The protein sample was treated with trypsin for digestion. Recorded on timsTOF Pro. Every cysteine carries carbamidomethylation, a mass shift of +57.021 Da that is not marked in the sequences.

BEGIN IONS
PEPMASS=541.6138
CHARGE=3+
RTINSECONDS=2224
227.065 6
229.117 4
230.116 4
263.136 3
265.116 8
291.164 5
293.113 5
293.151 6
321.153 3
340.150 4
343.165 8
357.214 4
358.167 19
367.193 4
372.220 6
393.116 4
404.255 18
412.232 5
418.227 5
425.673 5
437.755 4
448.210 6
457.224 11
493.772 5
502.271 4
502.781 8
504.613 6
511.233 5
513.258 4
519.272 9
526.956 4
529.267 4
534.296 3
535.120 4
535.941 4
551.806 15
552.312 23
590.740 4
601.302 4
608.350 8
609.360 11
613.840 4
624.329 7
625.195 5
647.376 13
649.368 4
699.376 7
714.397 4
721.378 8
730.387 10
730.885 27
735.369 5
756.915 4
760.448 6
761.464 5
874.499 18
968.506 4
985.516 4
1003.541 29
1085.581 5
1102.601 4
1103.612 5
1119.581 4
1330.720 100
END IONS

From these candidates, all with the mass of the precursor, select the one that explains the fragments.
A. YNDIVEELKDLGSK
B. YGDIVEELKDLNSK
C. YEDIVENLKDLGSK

Choose C, YEDIVENLKDLGSK.

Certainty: 99%
Ions assigned:
229.117: internal DI
265.116: a_2+
291.164: y_3+
293.113: b_2+
357.214: internal LKD
372.220: y_7-NH3++
404.255: y_4+
437.755: y_8++
502.271: y_9++
519.272: y_5+
535.941: parent-NH3+++
551.806: y_10++
601.302: b_10-H2O++
608.350: y_11++
647.376: y_6+
721.378: y_13-H2O++
730.387: y_13++
760.448: y_7+
874.499: y_8+
985.516: y_9-H2O+
1003.541: y_9+
1085.581: y_10-NH3+
1102.601: y_10+
1330.720: y_12+